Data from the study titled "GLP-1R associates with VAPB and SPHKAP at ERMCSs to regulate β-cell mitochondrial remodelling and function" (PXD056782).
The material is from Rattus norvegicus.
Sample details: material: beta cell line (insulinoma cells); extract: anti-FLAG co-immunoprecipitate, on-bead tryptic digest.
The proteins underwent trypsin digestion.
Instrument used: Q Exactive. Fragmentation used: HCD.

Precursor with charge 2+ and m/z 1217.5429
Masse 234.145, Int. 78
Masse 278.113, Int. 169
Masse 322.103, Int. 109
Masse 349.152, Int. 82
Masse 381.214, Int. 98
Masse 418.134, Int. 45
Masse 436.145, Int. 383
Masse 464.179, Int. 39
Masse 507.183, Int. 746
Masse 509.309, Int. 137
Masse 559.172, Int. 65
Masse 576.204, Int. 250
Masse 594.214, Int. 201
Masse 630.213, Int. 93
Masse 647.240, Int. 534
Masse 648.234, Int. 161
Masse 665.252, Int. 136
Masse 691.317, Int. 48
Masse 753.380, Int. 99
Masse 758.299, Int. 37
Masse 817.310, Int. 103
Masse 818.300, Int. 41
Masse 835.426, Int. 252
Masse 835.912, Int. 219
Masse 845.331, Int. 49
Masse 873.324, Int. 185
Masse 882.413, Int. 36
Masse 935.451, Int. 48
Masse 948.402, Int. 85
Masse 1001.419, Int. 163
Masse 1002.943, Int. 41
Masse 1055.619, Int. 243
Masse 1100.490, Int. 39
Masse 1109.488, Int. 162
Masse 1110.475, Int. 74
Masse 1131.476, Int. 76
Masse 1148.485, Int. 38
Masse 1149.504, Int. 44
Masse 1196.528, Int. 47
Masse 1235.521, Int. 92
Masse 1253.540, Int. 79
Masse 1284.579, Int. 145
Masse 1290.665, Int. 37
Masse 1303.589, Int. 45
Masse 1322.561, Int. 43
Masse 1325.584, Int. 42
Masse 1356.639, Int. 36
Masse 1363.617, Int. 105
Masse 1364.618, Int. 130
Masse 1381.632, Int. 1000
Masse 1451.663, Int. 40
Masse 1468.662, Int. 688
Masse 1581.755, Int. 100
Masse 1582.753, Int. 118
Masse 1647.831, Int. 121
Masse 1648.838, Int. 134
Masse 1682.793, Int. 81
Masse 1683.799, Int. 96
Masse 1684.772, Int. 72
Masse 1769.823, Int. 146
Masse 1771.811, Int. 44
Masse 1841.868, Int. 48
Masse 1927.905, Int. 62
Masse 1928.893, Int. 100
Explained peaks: 234.145 (y2 +SK); 381.214 (y3 +F); 509.309 (y4 +K); 753.380 (y6 +ED); 882.413 (y7 +E); 1100.490 (y9 +SM); 1284.579 (y11 +PS); 1381.632 (y12 +P); 691.317 (y12²⁺); 1468.662 (y13 +S); 1581.755 (y14 +I); 1682.793 (y15 +T); 1769.823 (y16 +S); 1927.905 (y18 +SA); 322.103 (b2 +(+43.01)-DY); 436.145 (b3 +N); 507.183 (b4 +A); 594.214 (b5 +S); 665.252 (b6 +A); 1363.617 (y12-H2O); 1364.618 (y12-NH3); 418.134 (b3-H2O); 576.204 (b5-H2O); 647.240 (b6-H2O); 948.402 (b9-H2O); 278.113 (internal YN); 349.152 (internal YNA); 1582.753 (y14 isotope); 1683.799 (y15 isotope); 1928.893 (y18 isotope)
Rank 1: (+43.01)-DYNASASTISPPSSMEEDKFSK
Estimated confidence: probable
Lower-ranked matches: none in contention
Formula: C102H156N26O41S | Calculated mass: 2433.0642 Da | Bond coverage: 16 of 21 | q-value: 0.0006 | Source protein: Microtubule-associated protein 1B (Map1b, P15205)